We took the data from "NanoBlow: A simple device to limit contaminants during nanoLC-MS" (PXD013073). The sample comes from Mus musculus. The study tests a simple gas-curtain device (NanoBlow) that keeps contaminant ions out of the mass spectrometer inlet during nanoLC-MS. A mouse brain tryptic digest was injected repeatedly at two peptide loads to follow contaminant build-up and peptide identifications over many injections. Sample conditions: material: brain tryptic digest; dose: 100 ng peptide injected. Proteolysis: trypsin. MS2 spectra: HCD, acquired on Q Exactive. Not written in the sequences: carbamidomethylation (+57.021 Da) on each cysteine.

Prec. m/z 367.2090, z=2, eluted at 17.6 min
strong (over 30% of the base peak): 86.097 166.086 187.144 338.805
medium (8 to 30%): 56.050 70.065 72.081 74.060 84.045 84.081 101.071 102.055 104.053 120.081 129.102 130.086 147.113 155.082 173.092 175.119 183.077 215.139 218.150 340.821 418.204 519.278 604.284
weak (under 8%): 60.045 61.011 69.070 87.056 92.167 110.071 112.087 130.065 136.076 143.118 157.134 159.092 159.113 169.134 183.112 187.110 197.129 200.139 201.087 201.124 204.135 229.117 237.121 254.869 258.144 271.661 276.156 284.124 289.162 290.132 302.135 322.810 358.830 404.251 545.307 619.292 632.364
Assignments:
60.045 imm S
72.081 imm V
74.060 a1+
84.081 imm K-NH3
86.097 imm L/I
129.102 y1-H2O+
130.086 y1-NH3+
147.113 y1+
187.144 a2+
197.129 b2-H2O+
200.139 y2-H2O+
201.124 y2-NH3+
215.139 b2+
218.150 y2+
258.144 internal SVA
284.124 internal DSV-H2O
302.135 internal DSV
404.251 y4+
519.278 y5+
632.364 y6+
Possible peptides:
#1 TLDSVAK, probability 0.98
PTMs: none
Formula: C31H56N8O12
Monoisotopic mass: 732.4018 Da
Precursor mass error: +2.3 ppm
Cleavages seen: 5 of 6
Protein: Prelamin-A/C (Lmna, P48678)